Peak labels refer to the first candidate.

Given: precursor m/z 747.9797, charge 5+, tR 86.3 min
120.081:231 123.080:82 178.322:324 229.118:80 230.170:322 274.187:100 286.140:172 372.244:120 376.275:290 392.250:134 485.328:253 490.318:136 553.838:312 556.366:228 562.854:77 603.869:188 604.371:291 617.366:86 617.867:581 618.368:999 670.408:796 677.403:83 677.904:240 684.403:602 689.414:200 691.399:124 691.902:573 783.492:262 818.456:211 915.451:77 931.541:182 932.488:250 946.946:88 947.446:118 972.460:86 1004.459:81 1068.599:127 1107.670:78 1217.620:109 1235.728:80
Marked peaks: {"y1+": 376.275, "y2+": 490.318, "y4+": 689.414, "y5+": 818.456, "y6+": 931.541, "y7+": 1068.599, "y15++": 946.946, "y16++": 1004.459, "b2+": 372.244, "b3+": 485.328, "b4+": 556.366, "b5+": 670.408, "b6+": 783.492, "b7+": 932.488, "b10+": 1217.620, "y16-CH4SO++": 972.460, "internal DL": 229.118, "internal IGD": 286.140, "tag ion": 230.170, "y15++ M+1": 947.446}
Possible sequences:
1) [TMT6plex]-AAIANLC[Methylthio]IGDLITAIDGEDTSSM[Oxidation]THLEAQNK[TMT6plex] | confident, 99%
Molecular formula: C151[13C]8H265N39[15N]2O55S3
Precursor mass error: +1.3 ppm
Explained intensity: 44%
Bond coverage: 15 of 30
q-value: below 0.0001
Source protein: PDZ and LIM domain protein 1 (Pdlim1, O70400)
Protein positions: 39-69
Residues whose order the peaks leave open: A1-A2, I8-D10, L11-I15, G17-T24, A28-Q29

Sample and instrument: Organism: Mus musculus. The sample: strain: C57BL/6J; material: quadriceps muscle; extract: TiO2 phosphopeptide enrichment (acetyl-lysine flow-through); sex: female; mixed groups: young, aged, aged + Corylin, pooled reference. Digest: trypsin. Spectra were acquired on Orbitrap Fusion Lumos.